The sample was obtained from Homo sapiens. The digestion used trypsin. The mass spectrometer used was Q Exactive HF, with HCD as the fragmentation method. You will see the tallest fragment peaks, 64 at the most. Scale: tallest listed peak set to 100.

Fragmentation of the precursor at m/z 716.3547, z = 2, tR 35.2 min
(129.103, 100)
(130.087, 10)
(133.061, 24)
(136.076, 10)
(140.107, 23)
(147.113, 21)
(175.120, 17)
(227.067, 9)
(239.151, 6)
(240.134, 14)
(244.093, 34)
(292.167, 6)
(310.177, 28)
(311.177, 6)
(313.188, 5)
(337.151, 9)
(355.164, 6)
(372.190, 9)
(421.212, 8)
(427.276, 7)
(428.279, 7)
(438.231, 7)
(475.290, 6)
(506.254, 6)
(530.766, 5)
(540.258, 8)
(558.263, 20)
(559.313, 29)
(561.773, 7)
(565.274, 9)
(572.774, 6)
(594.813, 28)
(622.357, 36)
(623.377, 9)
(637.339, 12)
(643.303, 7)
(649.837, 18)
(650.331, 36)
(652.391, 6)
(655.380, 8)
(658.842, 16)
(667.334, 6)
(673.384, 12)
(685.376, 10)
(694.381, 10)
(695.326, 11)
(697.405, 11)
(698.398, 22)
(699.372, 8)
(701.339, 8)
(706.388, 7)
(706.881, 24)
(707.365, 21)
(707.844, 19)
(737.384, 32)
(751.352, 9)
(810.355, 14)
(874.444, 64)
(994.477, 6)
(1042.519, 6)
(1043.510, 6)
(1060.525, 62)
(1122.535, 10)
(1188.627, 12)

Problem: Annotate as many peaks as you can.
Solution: y1 +K (147.113), y2 +Y (310.177), y3 +Q (438.231), y4 +K[Propionyl] (622.357), y5 +D (737.384), y6 +H (874.444), y7 +W (1060.525), y7²⁺ (530.766), y8 +K (1188.627), y8²⁺ (594.813), y9²⁺ +Q (658.842), b2 +DQ (244.093), b3 +K (372.190), b4 +W (558.263), b5 +H (695.326), b6 +D (810.355), b7 +K[Propionyl] (994.477), b8 +Q (1122.535), b8²⁺ (561.773), b9²⁺ +Y (643.303), y1-H2O (129.103), y1-NH3 (130.087), y2-H2O (292.167), y3-NH3 (421.212), y7-H2O (1042.519), y9-H2O²⁺ (649.837), y9-NH3²⁺ (650.331), b2-NH3 (227.067), b3-NH3 (355.164), b4-H2O (540.258), a5 (667.334), precursor-NH3²⁺ (707.844), K[Propionyl]Q internal (313.188), HDK[Propionyl]Q internal (565.274), imm(Y) (136.076)

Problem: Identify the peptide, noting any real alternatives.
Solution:
  DQKWHDK[Propionyl]QYK, fairly confident, 90%

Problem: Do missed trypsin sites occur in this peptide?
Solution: The peptide has 1, after K3.